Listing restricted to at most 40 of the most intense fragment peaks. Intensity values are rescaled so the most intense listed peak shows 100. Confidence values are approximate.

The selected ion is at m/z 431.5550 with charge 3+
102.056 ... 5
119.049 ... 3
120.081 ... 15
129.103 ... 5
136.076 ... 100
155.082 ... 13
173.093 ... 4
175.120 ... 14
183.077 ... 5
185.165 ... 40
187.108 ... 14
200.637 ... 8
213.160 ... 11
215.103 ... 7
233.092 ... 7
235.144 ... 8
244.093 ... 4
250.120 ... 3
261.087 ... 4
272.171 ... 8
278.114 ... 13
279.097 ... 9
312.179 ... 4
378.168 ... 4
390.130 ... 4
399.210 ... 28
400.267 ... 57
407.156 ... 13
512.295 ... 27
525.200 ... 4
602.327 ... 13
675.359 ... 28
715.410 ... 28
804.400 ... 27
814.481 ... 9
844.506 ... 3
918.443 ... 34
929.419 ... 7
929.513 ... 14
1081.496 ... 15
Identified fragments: [(400.267, "y3 +PRK"), (200.637, "y3++"), (602.327, "y5 +SD"), (715.410, "y6 +L"), (814.481, "y7 +V"), (929.513, "y8 +D"), (129.103, "y1-H2O"), (183.077, "b2-H2O"), (102.056, "a1"), (173.093, "a2"), (378.168, "internal YDV"), (136.076, "Imm-Y")]
Best hit: EAYDVLSDPRK 99%
Mods: none
Calculated mass: 1291.6408 Da
Error: +1.8 ppm
Explained intensity: 41%
Cleavages seen: 5 of 10
Protein: DnaJ homolog subfamily B member 1 (DNAJB1, P25685)
Residues: 50-60
Taxon: Homo sapiens
Neutral mass: 1291.643 Da
Likely interfering peptide: IVYNEYISHR [z=3] - y1 175.120, b2 213.160, y2 312.179, y3 399.210, y4 512.295, y5 675.359, y6 804.400, y7 918.443

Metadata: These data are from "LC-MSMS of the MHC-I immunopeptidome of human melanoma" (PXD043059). The sample was prepared from Homo sapiens. Sample conditions: extract: MHC class I immunoprecipitated peptides. These are peptides measured without any protease digest. Acquired on orbitrap.